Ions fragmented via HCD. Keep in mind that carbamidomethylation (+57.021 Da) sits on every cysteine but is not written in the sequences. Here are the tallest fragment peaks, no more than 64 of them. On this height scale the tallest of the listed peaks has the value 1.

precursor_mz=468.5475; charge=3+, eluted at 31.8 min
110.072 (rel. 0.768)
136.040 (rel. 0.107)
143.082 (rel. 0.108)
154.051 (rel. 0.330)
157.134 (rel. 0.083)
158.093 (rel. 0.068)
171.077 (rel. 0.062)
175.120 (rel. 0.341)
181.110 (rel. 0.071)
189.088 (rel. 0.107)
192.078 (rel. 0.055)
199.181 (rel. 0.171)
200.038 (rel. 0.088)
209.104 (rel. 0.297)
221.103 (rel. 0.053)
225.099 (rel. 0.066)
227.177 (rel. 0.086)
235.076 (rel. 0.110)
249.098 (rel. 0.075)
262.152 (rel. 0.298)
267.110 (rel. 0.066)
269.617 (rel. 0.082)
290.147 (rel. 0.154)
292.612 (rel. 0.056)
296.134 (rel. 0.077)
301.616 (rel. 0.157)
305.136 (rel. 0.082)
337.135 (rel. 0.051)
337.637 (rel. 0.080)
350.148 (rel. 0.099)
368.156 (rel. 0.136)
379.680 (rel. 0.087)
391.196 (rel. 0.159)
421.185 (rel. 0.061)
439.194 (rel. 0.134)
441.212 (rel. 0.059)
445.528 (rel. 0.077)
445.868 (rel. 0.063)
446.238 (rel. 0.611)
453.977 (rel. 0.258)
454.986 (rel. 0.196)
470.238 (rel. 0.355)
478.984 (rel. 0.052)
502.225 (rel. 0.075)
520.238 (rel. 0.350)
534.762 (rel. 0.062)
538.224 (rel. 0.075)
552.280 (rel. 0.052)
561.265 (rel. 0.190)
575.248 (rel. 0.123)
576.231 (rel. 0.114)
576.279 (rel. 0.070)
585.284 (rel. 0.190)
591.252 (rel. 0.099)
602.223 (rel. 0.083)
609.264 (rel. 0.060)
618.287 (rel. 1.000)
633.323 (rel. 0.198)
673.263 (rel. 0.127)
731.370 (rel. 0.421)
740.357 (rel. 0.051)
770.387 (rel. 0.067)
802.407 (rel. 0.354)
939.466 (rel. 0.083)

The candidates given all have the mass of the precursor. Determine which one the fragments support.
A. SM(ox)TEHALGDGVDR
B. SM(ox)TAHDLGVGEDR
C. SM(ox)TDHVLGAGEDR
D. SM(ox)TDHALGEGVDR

Selected: A, SM(ox)TEHALGDGVDR.

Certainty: 0.99
Annotation: 110.072 -> H immonium | 158.093 -> y(1)-NH3 | 171.077 -> b(2)-CH4SO | 175.120 -> y(1) | 181.110 -> internal HA-CO | 209.104 -> internal HA | 235.076 -> b(2) | 249.098 -> internal EH-H2O | 267.110 -> internal EH | 290.147 -> y(2) | 292.612 -> b(5)-H2O^2 | 301.616 -> b(5)^2 | 337.135 -> b(6)^2 | 350.148 -> internal TEH-H2O | 368.156 -> internal TEH | 439.194 -> internal TEHA | 446.238 -> y(4) | 470.238 -> y(9)^2 | 534.762 -> y(10)^2 | 538.224 -> b(5)-CH4SO | 561.265 -> y(5) | 576.279 -> y(11)-H2O^2 | 585.284 -> y(11)^2 | 602.223 -> b(5) | 609.264 -> b(6)-CH4SO | 618.287 -> y(6) | 673.263 -> b(6) | 731.370 -> y(7) | 802.407 -> y(8) | 939.466 -> y(9)